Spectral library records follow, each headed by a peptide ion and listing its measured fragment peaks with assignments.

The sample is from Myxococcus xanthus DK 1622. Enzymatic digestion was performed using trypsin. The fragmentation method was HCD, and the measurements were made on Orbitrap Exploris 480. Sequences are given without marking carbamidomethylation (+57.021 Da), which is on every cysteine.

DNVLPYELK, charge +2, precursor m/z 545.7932
```
260.163/0.02
260.197/0.18 [y2]
261.125/0.08 [internal-PY]
266.114/0.05
268.166/0.22
269.127/0.02
277.120/0.03
284.124/0.17
286.177/0.08
300.157/0.02
301.151/0.08 [a3]
311.136/0.03 [b3-18]
311.175/0.02
312.118/0.06 [b3-17]
325.185/0.03 [y5^2]
329.146/0.37 [b3]
355.199/0.04
371.230/0.05 [y3-18]
373.283/0.05
389.242/0.07 [y3]
390.166/0.21 [internal-PYE]
390.225/0.02
397.208/0.10
399.262/0.03
466.240/0.02
474.287/0.02
475.753/0.05
486.292/0.02
488.763/0.07
496.760/0.03
503.251/0.18 [internal-LPYE]
527.359/0.05
528.269/0.02
528.762/0.05
552.304/0.05 [y4]
588.344/0.02
598.331/0.09
601.293/0.03
616.338/0.04
631.343/0.02 [y5-18]
633.361/0.03
639.368/0.03
649.217/0.03
649.357/1.00 [y5]
663.313/0.06
707.329/0.03
716.406/0.03
719.414/0.02
744.427/0.04 [y6-18]
762.442/0.45 [y6]
764.379/0.03
780.402/0.07
790.439/0.02
833.452/0.02
861.509/0.15 [y7]
863.463/0.02
864.453/0.02
875.477/0.02
876.465/0.02
877.469/0.04
879.466/0.04
880.491/0.04
919.479/0.03
990.529/0.02
```
Estimated confidence: near certain, 99%

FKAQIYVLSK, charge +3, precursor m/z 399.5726
```
251.123/0.05
258.172/0.04
263.139/0.21 [internal-YV]
268.129/0.05
268.163/0.03
270.183/0.03
272.168/0.37
276.171/0.16 [b2]
280.682/0.27
294.680/0.04 [b5^2]
300.194/0.05 [internal-VLS]
305.185/0.06 [y5^2]
311.171/0.04
313.188/0.11 [internal-AQI]
327.209/0.06
329.221/0.09 [y3-18]
331.188/0.08
338.181/0.04
339.166/0.10
347.230/1.00 [y3]
353.701/0.06
356.193/0.21
362.214/0.07
364.236/0.05
372.127/0.03
375.203/0.04
376.223/0.07 [internal-IYV]
387.204/0.10
389.257/0.04
396.262/0.05
424.259/0.04
428.289/0.04 [y4-18]
440.230/0.04
441.218/0.03
441.286/0.06 [internal-KAQI]
441.701/0.04
446.218/0.03
446.298/1.00 [y4]
452.257/0.05
457.259/0.03 [b4-18]
458.241/0.19 [b4-17]
469.278/0.16
475.267/0.37 [b4]
513.314/0.05
520.291/0.05
525.320/0.13 [y9^2]
538.262/0.05
560.354/0.14 [a5]
561.364/0.03
563.259/0.03
570.340/0.03 [b5-18]
571.322/0.14 [b5-17]
587.347/0.03
588.351/0.40 [b5]
593.310/0.06
609.361/0.63 [y5]
632.343/0.03
638.333/0.06
667.360/0.04
722.450/0.09 [y6]
723.436/0.04
734.386/0.08 [b6-17]
751.413/0.13 [b6]
850.496/0.05
```
Estimated confidence: near certain, 99%

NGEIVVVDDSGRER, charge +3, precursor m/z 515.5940
```
266.079/0.03
267.061/0.07
283.104/0.04 [b3-18]
284.087/0.09 [b3-17]
300.156/0.03 [internal-GEI]
301.115/0.35 [b3]
302.662/0.20 [y5^2]
304.162/0.09 [y2]
310.143/0.02
312.229/0.02 [internal-IVV]
351.171/0.02 [y6-18^2]
352.155/0.02
360.175/0.18 [y6^2]
364.165/0.02
369.178/0.03
374.206/0.02
380.145/0.02
397.173/0.04 [b4-17]
410.650/0.02
414.201/0.06 [b4]
416.651/0.02
417.691/0.07 [y7^2]
423.646/0.02
431.238/0.02
436.195/0.02
451.200/0.03
467.224/0.28 [y8^2]
481.251/0.02
484.238/0.02
486.172/0.03
500.257/0.02 [y4-17]
503.252/0.02
504.247/0.03
506.773/0.03
508.253/0.02
509.594/0.03 [p-18^3]
557.288/0.02 [y10-18^2]
566.173/0.02
566.292/1.00 [y10^2]
604.321/0.05 [y5]
605.230/0.02
609.270/0.02
613.831/0.02 [y11-18^2]
622.834/0.81 [y11^2]
644.790/0.03
666.327/0.02
678.349/0.05 [y12-18^2]
687.213/0.02
687.354/0.20 [y12^2]
702.319/0.04 [y6-17]
706.857/0.02 [y13-18^2]
711.855/0.02
715.866/0.25 [y13^2]
719.366/0.04
720.859/0.27
740.341/0.05
817.344/0.05 [y7-17]
818.360/0.02
826.312/0.02
834.374/0.02 [y7]
871.384/0.03
916.415/0.04 [y8-17]
933.446/0.03 [y8]
1015.487/0.04 [y9-17]
```
Estimated confidence: near certain, 99%